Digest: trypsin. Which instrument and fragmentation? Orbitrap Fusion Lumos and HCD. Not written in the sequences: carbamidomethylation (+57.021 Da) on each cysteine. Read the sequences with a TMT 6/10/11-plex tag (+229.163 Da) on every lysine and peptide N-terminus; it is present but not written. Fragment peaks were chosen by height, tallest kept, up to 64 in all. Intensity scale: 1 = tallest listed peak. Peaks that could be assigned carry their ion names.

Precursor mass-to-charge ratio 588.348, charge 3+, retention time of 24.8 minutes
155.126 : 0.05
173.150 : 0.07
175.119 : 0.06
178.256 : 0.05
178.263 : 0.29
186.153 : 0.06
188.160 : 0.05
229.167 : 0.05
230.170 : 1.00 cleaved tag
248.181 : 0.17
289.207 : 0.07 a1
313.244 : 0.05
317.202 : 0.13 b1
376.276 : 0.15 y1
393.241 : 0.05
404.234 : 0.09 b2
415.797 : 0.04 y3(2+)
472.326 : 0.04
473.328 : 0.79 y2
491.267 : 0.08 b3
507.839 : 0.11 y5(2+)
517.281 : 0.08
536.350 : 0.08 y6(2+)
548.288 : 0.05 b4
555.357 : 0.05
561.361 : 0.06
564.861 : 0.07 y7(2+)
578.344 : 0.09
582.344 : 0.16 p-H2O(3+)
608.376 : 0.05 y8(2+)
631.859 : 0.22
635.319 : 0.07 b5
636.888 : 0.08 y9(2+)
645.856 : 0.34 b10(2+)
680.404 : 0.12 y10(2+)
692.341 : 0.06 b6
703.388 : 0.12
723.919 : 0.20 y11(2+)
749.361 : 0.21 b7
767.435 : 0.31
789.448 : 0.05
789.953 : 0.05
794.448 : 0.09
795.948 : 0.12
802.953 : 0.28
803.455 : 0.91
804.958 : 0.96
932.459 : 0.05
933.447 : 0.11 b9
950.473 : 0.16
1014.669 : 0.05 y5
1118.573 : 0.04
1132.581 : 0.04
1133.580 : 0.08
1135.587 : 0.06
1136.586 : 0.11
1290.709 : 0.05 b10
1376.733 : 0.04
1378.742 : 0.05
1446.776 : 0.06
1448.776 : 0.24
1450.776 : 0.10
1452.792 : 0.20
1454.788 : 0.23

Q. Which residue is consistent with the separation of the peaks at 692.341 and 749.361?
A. The separation is 57.020, consistent with glycine (G) at residue mass 57.021.

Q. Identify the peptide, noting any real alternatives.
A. SSSGSGGPSKPK - secure, 99%